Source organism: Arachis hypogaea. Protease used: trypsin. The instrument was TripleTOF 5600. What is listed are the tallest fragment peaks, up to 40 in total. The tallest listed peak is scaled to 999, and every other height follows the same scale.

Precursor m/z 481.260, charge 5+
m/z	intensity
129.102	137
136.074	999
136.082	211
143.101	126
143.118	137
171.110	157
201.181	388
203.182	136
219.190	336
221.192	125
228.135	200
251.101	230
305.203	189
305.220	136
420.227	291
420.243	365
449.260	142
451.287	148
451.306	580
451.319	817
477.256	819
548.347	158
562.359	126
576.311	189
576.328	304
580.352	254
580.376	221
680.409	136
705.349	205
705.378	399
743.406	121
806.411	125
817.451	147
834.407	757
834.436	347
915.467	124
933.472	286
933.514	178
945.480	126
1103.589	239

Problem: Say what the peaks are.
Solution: 451.319 [y1] | 580.352 [y2] | 743.406 [y3] | 945.480 [y5] | 420.243 [b1] | 477.256 [b2] | 576.328 [b3] | 705.378 [b4] | 834.407 [b5] | 933.472 [b6] | 1103.589 [b8] | 562.359 [y2-18] | 915.467 [b6-18] | 449.260 [a2] | 548.347 [a3] | 806.411 [a5] | 143.118 [internal LG-28] | 171.110 [internal LG] | 228.135 [internal GLG] | 136.074 [immonium Y]

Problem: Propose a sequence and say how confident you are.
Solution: {"[iTRAQ8plex]-N[Deamidated]GVEEVLGLGALSDYEK[iTRAQ8plex]": "firm, 99%"}

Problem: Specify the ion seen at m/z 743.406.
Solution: mz=743.406; ion=y3; description=the last 3 residues (YEK), charge 1+

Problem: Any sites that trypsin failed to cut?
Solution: No missed cleavages.

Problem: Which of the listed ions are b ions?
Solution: b1, b2, b3, b4, b5, b6 and b8.